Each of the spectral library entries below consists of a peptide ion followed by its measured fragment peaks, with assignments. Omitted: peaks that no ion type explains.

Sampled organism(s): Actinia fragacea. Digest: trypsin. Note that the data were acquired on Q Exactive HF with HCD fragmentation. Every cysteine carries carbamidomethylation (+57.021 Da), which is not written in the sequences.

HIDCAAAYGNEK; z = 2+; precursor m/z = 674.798
    110.071 <87> "imm. H"
    129.102 <19> "y1-18"
    130.086 <8> "y1-17"
    136.075 <10> "imm. Y"
    147.112 <14> "y1"
    223.154 <100> "a2"
    251.149 <48> "b2"
    258.143 <11> "y2-18"
    348.165 <7> "b3-18"
    366.175 <11> "b3"
    390.196 <7> "y3"
    447.217 <28> "y4"
    610.278 <20> "y5"
    665.795 <7> "prec-18^2"
    666.282 <15> "prec-17^2"
    668.277 <10> "b6"
    681.313 <7> "y6"
    739.312 <20> "b7"
    752.352 <11> "y7"
    823.388 <8> "y8"
    902.372 <9> "b8"
    983.420 <7> "y9"
    1098.449 <60> "y10"
    1211.519 <15> "y11"
ID confidence: 99%

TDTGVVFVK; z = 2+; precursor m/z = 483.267
    120.080 <28> "imm. F"
    129.102 <30> "y1-18"
    130.086 <29> "y1-17"
    147.112 <52> "y1"
    159.076 <8> "internal-TG"
    189.086 <82> "a2"
    217.081 <100> "b2"
    219.148 <9> "internal-VF-28"
    246.180 <32> "y2"
    247.143 <18> "internal-VF"
    256.164 <19> "internal-GVV"
    258.144 <22> "internal-TGV"
    346.211 <8> "internal-VVF"
    357.139 <8> "b4-18"
    357.211 <18> "internal-TGVV"
    393.248 <52> "y3"
    403.231 <15> "internal-GVVF"
    423.737 <13> "y8-18^2"
    492.315 <41> "y4"
    591.384 <15> "y5"
    648.404 <51> "y6"
    749.451 <75> "y7"
    846.466 <14> "y8-18"
    864.478 <19> "y8"
ID confidence: 99%

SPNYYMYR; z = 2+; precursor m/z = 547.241
    136.075 <100> "imm. Y"
    157.096 <42> "a2"
    175.118 <25> "y1"
    184.107 <9> "internal-PN-28"
    185.091 <27> "b2"
    212.102 <22> "internal-PN"
    282.107 <9> "b3-17"
    299.137 <50> "b3"
    327.133 <9> "internal-YY"
    338.181 <12> "y2"
    469.220 <33> "y3"
    495.212 <9> "y7-17^2"
    503.723 <12> "y7^2"
    632.283 <58> "y4"
    795.345 <50> "y5"
    892.360 <14> "y6-17"
    909.388 <78> "y6"
ID confidence: 99%

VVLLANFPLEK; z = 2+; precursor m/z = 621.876
    120.080 <24> "imm. F"
    129.102 <22> "y1-18"
    147.111 <12> "y1"
    171.148 <100> "a2"
    199.143 <92> "b2"
    258.145 <13> "y2-18"
    312.226 <32> "b3"
    340.186 <12> "internal-PLE"
    486.291 <84> "y4"
    633.355 <15> "y5"
    747.398 <28> "y6"
    818.436 <61> "y7"
    931.516 <44> "y8"
    1044.602 <33> "y9"
ID confidence: 99%

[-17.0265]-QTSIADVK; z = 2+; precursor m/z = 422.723
    129.102 <54> "y1-18"
    130.086 <23> "y1-17"
    147.112 <56> "y1"
    173.128 <46> "internal-SI-28"
    185.091 <16> "a2"
    195.076 <10> "b2-18"
    201.122 <11> "internal-SI"
    213.086 <8> "b2"
    228.170 <6> "y2-18"
    246.180 <90> "y2"
    282.107 <8> "b3-18"
    300.154 <6> "internal-IAD"
    361.206 <19> "y3"
    385.207 <15> "a4"
    387.186 <6> "internal-SIAD"
    395.191 <6> "b4-18"
    413.203 <4> "b4"
    432.243 <100> "y4"
    545.326 <17> "y5"
    632.358 <19> "y6"
ID confidence: 99%